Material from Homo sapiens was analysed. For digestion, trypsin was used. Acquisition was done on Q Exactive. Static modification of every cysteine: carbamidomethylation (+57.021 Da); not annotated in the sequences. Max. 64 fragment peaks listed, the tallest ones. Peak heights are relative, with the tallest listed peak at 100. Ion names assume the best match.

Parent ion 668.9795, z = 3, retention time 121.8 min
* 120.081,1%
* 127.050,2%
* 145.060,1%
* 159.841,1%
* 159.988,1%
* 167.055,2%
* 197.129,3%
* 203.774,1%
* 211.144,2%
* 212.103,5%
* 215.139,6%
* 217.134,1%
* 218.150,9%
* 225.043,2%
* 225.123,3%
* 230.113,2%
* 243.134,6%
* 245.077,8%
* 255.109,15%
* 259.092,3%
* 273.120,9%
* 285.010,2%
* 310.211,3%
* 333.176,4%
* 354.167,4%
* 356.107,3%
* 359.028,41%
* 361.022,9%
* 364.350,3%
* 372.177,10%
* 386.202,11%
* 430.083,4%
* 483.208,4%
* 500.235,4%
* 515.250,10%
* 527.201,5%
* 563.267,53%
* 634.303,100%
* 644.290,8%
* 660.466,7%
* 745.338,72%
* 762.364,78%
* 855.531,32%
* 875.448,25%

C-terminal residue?
Lysine, written K.

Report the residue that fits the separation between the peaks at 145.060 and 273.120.
It works out to 128.060, which fits glutamine (Q) (residue mass 128.059).

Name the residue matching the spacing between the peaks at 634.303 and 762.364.
The spacing of 128.061 matches glutamine (Q), whose residue mass is 128.059.

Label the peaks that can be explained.
m/z 218.15: y2
m/z 333.18: y3
m/z 563.27: y5
m/z 634.30: y6
m/z 762.36: y7
m/z 875.45: y8
m/z 145.06: b1
m/z 273.12: b2
m/z 386.20: b3
m/z 515.25: b4
m/z 644.29: b5
m/z 745.34: y7-NH3
m/z 255.11: b2-H2O
m/z 215.14: LE-CO internal
m/z 225.12: LE-H2O internal
m/z 243.13: LE internal
m/z 245.08: ED internal
m/z 259.09: EE internal
m/z 354.17: LEE-H2O internal
m/z 372.18: LEE internal
m/z 500.24: QLEE internal

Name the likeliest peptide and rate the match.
{"[Carbamyl]-TQLEELEDELQATEDAK": "probable"}

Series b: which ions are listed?
b1, b2, b3, b4 and b5.

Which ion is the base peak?
For m/z 634.303, the assignment is y6: the last 6 residues (ATEDAK), charge 1+.

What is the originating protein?
Myosin-10 (MYH10, P35580), residues 1546 to 1562; number of other genes with the same peptide: 2.